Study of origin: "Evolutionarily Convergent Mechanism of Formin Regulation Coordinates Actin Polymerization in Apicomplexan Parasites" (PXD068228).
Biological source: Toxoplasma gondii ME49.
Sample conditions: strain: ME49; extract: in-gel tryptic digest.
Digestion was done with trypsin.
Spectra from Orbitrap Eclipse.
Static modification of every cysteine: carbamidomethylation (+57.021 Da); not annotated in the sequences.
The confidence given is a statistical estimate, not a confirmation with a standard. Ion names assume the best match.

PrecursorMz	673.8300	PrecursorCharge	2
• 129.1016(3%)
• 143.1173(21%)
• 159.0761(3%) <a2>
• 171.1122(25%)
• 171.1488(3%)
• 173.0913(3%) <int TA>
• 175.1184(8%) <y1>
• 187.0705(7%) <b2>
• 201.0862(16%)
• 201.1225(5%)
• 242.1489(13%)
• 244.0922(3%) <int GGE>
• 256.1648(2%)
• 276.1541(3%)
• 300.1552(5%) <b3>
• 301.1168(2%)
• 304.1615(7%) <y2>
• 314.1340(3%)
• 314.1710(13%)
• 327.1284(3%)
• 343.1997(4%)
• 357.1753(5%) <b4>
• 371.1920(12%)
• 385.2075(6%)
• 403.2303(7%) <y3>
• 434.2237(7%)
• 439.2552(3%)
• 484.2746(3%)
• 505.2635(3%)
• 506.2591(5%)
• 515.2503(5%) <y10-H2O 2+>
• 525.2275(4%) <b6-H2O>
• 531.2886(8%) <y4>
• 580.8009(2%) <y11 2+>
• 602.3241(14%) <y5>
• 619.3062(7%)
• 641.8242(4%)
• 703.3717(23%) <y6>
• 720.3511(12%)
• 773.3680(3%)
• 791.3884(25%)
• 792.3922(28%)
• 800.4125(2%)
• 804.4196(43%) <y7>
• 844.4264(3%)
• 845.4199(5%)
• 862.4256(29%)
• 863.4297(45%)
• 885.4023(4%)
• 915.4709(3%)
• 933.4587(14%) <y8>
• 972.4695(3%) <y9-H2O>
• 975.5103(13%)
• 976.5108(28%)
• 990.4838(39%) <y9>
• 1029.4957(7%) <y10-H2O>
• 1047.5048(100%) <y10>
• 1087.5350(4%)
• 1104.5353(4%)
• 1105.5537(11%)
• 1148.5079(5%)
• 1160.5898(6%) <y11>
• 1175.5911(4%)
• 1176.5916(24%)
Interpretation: ADIGGETTAQVER
Posterior probability: 99%
PTMs: none; Monoisotopic mass: 1345.6474 Da; Cleavages seen: 11 of 12; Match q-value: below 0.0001; Protein match: Protein kinase, putative (TGME49_281675, S8F9T2); Protein's organism: Toxoplasma gondii; Order not shown by the fragments: A1-D2
Likely interfering peptide: AVAELAATNAGTEK/2 at m/z 673.35, with b2 (171.1122) | b3 (242.1489) | y2 (276.1541) | b4 (371.1920) | y4 (434.2237) | b5 (484.2746) | y5 (505.2635) | y6 (619.3062) | y7 (720.3511) | y8 (791.3884) | y9 (862.4256) | y10 (975.5103) | y12 (1175.5911)